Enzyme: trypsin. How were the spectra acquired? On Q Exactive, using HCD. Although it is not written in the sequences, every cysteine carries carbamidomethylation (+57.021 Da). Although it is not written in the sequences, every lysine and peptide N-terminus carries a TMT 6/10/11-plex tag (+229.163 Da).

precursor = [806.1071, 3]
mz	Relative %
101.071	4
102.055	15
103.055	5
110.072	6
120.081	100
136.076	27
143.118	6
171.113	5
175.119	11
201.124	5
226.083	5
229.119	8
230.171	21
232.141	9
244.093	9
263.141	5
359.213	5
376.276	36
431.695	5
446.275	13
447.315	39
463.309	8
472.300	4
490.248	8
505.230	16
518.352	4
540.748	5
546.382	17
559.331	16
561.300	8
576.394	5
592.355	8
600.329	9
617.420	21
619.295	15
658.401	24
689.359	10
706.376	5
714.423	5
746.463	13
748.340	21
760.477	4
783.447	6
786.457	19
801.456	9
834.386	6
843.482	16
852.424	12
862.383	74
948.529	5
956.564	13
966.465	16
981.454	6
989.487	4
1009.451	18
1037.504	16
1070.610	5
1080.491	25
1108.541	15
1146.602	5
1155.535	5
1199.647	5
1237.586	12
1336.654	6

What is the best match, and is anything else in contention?
DTLVQGLNEAGDDLEAVAK
Confidence: 0.99
Not ruled out: -

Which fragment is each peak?
101.071 (imm Q); 102.055 (imm E); 230.171 (whole tag); 244.093 (int. AGD); 376.276 (y(1)); 447.315 (y(2)); 546.382 (y(3)); 559.331 (b(3)); 600.329 (y(10)-H2O²⁺); 617.420 (y(4)); 658.401 (b(4)); 746.463 (y(5)); 786.457 (b(5)); 843.482 (b(6)); 956.564 (b(7)); 1070.610 (b(8)); 1199.647 (b(9))

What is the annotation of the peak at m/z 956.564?
At m/z 956.564 the ion is b(7), which denotes the first 7 residues (DTLVQGL), charge 1+.

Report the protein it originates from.
eIF5-mimic protein 1 (BZW2, Q9Y6E2), residues 32 to 50.

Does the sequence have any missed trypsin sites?
None were missed.

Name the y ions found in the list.
y1, y2, y3, y4 and y5.